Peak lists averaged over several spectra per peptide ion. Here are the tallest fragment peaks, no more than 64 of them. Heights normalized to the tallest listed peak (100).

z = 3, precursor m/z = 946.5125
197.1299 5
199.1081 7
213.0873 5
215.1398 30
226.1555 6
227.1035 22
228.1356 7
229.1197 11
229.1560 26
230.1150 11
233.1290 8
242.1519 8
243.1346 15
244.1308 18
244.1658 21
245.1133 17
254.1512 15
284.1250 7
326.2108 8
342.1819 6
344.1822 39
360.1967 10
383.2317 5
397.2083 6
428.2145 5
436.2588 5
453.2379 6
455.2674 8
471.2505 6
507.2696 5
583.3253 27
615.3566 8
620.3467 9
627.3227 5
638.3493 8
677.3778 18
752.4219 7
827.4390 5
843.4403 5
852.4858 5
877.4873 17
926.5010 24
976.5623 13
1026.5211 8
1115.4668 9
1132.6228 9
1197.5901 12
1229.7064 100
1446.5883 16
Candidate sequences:
* EILDPIAMENAINAIPGVVTVGLFANR, 0.90
Chemical formula: C127H209N33O38S; Calculated monoisotopic mass: 2836.5157 Da; Protein: Ribose-5-phosphate isomerase A (rpiA, P0A7Z0); Position in protein: 175-201; Order taken from the database: E1-I2, L3-D4, P5-A7, M8-A11, I12-I15, P16-V18, T20-V21, A25-R27
Assignments: 213.0873 is DP internal; 215.1398 is a2; 228.1356 is IN internal; 229.1197 is LD internal; 243.1346 is b2; 254.1512 is PGV internal; 360.1967 is y3; 397.2083 is DPIA internal; 428.2145 is ENAI internal; 453.2379 is b4-H2O; 471.2505 is b4; 507.2696 is y4; 615.3566 is y12++; 620.3467 is y5; 677.3778 is y6; 752.4219 is b7; 877.4873 is y8; 976.5623 is y9; 1197.5901 is b11; 1229.7064 is y12

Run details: The sample was obtained from Escherichia coli. The experiment used HCD for fragmentation.